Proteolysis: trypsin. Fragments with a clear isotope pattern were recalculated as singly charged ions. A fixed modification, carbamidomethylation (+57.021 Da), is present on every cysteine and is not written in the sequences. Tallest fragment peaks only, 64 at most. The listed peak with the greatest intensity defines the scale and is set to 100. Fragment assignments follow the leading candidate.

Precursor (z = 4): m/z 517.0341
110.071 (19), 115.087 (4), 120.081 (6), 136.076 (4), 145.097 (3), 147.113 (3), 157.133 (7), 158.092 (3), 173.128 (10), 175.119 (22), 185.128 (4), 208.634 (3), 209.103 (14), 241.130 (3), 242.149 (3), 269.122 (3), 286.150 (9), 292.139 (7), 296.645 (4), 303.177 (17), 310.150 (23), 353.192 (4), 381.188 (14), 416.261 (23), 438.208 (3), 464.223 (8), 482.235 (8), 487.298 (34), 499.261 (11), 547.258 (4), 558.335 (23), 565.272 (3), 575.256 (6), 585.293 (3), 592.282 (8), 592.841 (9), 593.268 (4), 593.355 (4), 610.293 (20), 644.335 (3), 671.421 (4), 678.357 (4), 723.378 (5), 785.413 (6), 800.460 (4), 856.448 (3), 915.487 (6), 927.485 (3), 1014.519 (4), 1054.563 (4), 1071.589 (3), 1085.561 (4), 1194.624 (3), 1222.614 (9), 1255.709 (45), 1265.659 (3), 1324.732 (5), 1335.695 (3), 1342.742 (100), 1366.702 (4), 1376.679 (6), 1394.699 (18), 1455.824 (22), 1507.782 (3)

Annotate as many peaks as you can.
175.119 (y1+ +R), 303.177 (y2+ +Q), 416.261 (y3+ +L), 208.634 (y3++), 487.298 (y4+ +A), 558.335 (y5+ +A), 671.421 (y6+ +L), 800.460 (y7+ +E), 915.487 (y8+ +D), 1071.589 (y9+ +R), 592.841 (y10++ +L), 1255.709 (y11+ +A), 1342.742 (y12+ +S), 1455.824 (y13+ +L), 310.150 (b3+ +TAH), 381.188 (b4+ +A), 482.235 (b5+ +T), 610.293 (b6+ +Q), 723.378 (b7+ +L), 1265.659 (b12+), 1394.699 (b13+ +E), 1507.782 (b14+ +L), 158.092 (y1-NH3+), 286.150 (y2-NH3+), 1054.563 (y9-NH3+), 1324.732 (y12-H2O+), 292.139 (b3-H2O+), 464.223 (b5-H2O+), 592.282 (b6-H2O+), 593.268 (b6-NH3+), 296.645 (b6-H2O++), 1376.679 (b13-H2O+), 145.097 (a2+), 353.192 (a4+), 1366.702 (a13+), 157.133 (int AL-CO), 185.128 (int AL), 209.103 (int AH), 242.149 (int QL), 438.208 (int HATQ), 110.071 (Imm-H)

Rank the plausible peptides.
TAHATQLSALRDELAALQR - confident, 99%

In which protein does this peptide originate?
Kinesin-like protein (LOC118266680, A0A9R0EI14, Spodoptera frugiperda), residues 713 to 731; it is shared, with other genes numbering 1.